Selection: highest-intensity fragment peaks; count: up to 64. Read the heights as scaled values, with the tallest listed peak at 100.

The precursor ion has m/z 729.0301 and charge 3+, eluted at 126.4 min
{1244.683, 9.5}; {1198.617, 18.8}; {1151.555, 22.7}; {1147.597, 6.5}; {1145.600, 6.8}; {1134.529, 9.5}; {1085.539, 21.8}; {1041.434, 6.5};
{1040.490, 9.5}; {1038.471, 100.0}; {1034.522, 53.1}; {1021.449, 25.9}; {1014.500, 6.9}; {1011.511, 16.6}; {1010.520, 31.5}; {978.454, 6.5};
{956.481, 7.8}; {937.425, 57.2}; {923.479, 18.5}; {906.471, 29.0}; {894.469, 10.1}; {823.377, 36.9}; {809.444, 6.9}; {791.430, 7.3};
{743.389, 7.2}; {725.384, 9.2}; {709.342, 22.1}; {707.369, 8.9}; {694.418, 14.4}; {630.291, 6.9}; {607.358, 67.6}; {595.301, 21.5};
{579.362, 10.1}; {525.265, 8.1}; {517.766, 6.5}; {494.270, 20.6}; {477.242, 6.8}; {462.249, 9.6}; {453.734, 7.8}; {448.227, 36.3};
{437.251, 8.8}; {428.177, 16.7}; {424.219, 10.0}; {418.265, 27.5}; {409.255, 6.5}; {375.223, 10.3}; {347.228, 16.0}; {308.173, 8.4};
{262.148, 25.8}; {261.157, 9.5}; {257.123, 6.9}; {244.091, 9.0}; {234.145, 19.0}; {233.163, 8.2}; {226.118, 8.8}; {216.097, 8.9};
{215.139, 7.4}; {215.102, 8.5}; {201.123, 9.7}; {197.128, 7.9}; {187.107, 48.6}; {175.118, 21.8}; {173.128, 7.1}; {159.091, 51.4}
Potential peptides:
#1 VSLHGLPSDQLTNNNFWSR: firm
Modified residues: none | Formula: C96H145N29O30 | Calculated mass: 2184.0712 Da | Mass error: -1.3 ppm | Cleavages seen: 15 of 18 | Protein: GPI transamidase component GAA1 (GAA1, P39012) | Protein positions: 252-270 | Order not shown by the fragments: V1-S2, L3-H4, P7-S8
Fragment matches:
159.09 Imm-W
173.13 internal-SL-CO
175.12 y1
187.11 b2
197.13 internal-LT-H2O
201.12 internal-SL
215.14 internal-LT
216.10 internal-TN
244.09 internal-DQ
262.15 y2
308.17 internal-LHG
409.26 a4
428.18 internal-PSDQ
437.25 b4
448.23 y3
453.73 b9++
494.27 b5
517.77 b10++
579.36 a6
595.30 y4
607.36 b6
709.34 y5
791.43 b8
823.38 y6
906.47 b9
937.43 y7
1021.45 y8-NH3
1034.52 b10
1038.47 y8
1134.53 y9-NH3
1147.60 b11
1151.56 y9

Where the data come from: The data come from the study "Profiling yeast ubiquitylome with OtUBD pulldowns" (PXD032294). Organism of origin: Saccharomyces cerevisiae. Conditions of this sample: material: whole cell lysate, affinity pulldown eluate; medium: YPD; time: mid-exponential phase. Enzyme used for proteolysis: trypsin. Mass spectrometer used: Q Exactive.